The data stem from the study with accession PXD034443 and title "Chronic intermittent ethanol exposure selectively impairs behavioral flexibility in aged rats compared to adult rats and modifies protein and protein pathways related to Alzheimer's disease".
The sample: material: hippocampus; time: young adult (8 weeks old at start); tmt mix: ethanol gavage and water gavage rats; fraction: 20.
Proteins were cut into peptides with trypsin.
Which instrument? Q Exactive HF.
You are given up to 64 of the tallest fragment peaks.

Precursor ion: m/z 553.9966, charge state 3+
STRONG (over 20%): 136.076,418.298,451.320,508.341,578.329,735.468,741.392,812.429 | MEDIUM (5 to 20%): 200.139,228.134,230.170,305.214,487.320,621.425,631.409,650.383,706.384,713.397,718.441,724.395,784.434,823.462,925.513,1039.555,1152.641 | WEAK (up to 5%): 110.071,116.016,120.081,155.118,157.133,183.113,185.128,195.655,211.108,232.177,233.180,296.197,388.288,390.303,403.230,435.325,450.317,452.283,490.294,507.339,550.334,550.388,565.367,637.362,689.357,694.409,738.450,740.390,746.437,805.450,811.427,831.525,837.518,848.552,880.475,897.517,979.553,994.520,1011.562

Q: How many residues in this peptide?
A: Number of residues: 9.

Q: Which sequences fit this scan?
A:
1. (+304.21)-IC(+57.02)YAINLGK(+304.21) [confident, 99%]

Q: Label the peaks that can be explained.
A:
mz,ion
451.320,y1
508.341,y2
621.425,y3
735.468,y4
848.552,y5
418.298,b1
578.329,b2
741.392,b3
812.429,b4
925.513,b5
1039.555,b6
1152.641,b7
718.441,y4-NH3
831.525,y5-NH3
390.303,a1
550.334,a2
713.397,a3
784.434,a4
897.517,a5
1011.562,a6
157.133,internal AI-CO
185.128,internal AI
200.139,internal IN-CO
228.134,internal IN
136.076,Imm-Y
305.214,whole tag